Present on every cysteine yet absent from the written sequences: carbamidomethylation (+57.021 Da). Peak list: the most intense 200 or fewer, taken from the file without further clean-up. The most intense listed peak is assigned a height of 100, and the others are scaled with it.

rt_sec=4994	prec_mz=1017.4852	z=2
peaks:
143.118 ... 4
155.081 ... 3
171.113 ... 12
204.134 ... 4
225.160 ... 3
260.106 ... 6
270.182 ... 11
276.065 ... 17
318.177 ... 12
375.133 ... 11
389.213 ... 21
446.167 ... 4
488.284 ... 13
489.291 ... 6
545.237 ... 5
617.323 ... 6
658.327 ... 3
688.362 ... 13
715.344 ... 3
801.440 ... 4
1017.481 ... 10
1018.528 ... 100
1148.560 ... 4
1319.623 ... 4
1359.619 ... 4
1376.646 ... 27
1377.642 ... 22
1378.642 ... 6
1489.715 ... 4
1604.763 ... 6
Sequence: GLVCDIGGNSMELAEVANGK [99%]
Modified residues: only the fixed ones | Chemical formula: C83H140N24O31S2 | Precursor mass error: +0.0 ppm | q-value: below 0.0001 | From protein: Ppx/GppA phosphatase (Pden_1303, A1B1L4)
Peaks accounted for: 1376.646 y14 | 1377.642 y14 M+1 | 389.213 y4 | 276.065 internal-CD | 488.284 y5 | 688.362 y7 | 318.177 y3 | 171.113 b2 | 270.182 b3 | 375.133 internal-VCD | 1017.481 prec(2+) | 617.323 y6 | 1378.642 y14 M+2 | 260.106 internal-VC | 489.291 y5 M+1 | 1604.763 y16 | 545.237 b5 | 1319.623 y13 | 801.440 y8 | 204.134 y2 | 1489.715 y15 | 1148.560 y11 | 446.167 internal-CDIG | 1359.619 y14-17 | 143.118 a2 | 715.344 b7 | 658.327 b6

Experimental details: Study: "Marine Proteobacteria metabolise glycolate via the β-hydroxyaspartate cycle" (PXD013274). The origin of the sample is Paracoccus denitrificans PD1222. The sample: strain: PD1222; material: cells; time: mid-exponential phase; extract: SDS lysate, tryptic peptides (SP3). Proteins were subjected to digestion with trypsin. These spectra were measured on Q Exactive.